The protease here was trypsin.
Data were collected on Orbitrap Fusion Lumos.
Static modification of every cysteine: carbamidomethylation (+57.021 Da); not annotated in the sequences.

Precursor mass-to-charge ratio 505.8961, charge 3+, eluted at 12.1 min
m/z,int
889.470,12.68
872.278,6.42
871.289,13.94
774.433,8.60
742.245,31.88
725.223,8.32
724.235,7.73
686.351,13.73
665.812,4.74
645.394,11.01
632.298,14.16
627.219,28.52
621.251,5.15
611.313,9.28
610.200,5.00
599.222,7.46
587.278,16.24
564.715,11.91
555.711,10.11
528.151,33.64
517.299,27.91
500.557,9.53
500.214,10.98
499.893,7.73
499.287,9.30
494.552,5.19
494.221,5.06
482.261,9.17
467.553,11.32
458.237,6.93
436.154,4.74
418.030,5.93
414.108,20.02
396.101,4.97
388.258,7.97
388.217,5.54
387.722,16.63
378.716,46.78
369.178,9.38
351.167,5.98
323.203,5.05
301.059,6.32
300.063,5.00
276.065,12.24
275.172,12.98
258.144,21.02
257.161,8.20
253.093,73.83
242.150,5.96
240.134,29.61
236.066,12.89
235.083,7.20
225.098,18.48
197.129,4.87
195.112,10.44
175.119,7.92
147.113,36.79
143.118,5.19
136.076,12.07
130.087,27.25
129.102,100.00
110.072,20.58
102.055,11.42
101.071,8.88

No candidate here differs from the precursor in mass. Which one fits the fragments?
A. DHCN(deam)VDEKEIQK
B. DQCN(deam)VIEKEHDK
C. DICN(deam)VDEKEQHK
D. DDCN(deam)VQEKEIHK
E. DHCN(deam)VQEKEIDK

A
The number of matched b and y ions is 16 for A, 1 for B, 1 for C, 1 for D and 6 for E.

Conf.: 99%
Annotated peaks: y1-H2O (129.102), b2 (253.093), y6-H2O^2 (378.716), y1 (147.113), b4 (528.151), b6 (742.245), b5 (627.219), y4 (517.299), y1-NH3 (130.087), y2-NH3 (258.144), immonium H (110.072), a2 (225.098), y6^2 (387.722), y10^2 (632.298), b7 (871.289), y2 (275.172), y7 (889.470), int CN(deam) (276.065), b9^2 (564.715), immonium E (102.055), y11^3 (467.553), y5 (645.394), b9-H2O^2 (555.711), y4-H2O (499.287), immonium Q (101.071), y6 (774.433), b6-NH3 (725.223), y2-H2O (257.161), y3 (388.258), parent-H2O^3 (499.893), b6-H2O (724.235), a5 (599.222), b2-H2O (235.083), int IQ (242.150), y5^2 (323.203)